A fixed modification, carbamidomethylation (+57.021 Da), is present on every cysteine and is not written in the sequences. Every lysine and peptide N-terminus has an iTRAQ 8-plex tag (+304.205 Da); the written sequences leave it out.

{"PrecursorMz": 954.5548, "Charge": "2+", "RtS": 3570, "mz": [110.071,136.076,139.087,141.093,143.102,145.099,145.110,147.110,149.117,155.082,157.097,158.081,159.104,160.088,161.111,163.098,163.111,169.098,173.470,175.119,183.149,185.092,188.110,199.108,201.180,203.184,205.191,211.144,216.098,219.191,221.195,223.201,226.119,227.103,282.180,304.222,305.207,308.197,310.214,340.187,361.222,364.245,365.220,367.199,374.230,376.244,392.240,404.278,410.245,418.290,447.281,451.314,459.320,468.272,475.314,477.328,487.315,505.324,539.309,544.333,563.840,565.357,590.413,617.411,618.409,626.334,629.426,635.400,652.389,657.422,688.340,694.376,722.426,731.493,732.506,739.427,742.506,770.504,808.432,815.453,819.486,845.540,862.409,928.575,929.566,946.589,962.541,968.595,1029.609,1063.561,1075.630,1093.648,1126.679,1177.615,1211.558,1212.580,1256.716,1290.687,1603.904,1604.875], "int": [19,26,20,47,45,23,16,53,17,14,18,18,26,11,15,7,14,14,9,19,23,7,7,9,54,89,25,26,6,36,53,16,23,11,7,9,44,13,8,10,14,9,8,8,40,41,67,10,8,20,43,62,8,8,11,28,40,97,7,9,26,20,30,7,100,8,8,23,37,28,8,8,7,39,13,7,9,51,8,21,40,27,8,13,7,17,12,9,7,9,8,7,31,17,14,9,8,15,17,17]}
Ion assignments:
136.08,immonium Y
364.25,a1
392.24,b1
451.31,y1
477.33,a2
487.32,b2-H2O
505.32,b2
565.36,y2
590.41,a3
618.41,b3
652.39,y3
731.49,b4
815.45,y4
845.54,b5
928.58,b6-H2O
929.57,b6-NH3
946.59,b6
1063.56,y6
1075.63,b7-H2O
1093.65,b7
1177.62,y7
1256.72,b8
1290.69,y8
Peptide candidates:
* SLIINTFYSNK [almost certain]
PTMs: only the fixed ones; Formula: C74[13C]14H142N20[15N]2O24; Mass error: -1.4 ppm; Bonds covered: 10 of 10; Specificity: one end was not made by the enzyme; Order taken from the database: none

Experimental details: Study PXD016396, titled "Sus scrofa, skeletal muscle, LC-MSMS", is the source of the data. Organism(s): Sus scrofa domesticus. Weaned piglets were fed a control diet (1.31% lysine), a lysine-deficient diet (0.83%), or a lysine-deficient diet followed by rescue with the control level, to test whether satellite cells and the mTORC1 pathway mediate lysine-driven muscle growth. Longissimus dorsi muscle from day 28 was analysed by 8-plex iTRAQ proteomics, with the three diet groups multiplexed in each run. Recorded for this sample: run type: fraction series; strain: Duroc x Landrace x Large White crossbred; material: longissimus dorsi skeletal muscle; multiplexed diets: control (1.31% lysine), lysine deficiency (0.83% lysine), lysine rescue, pooled reference; fraction: 12. The sample was digested using trypsin. Peptides were fragmented with HCD and the spectra were recorded on Orbitrap Fusion.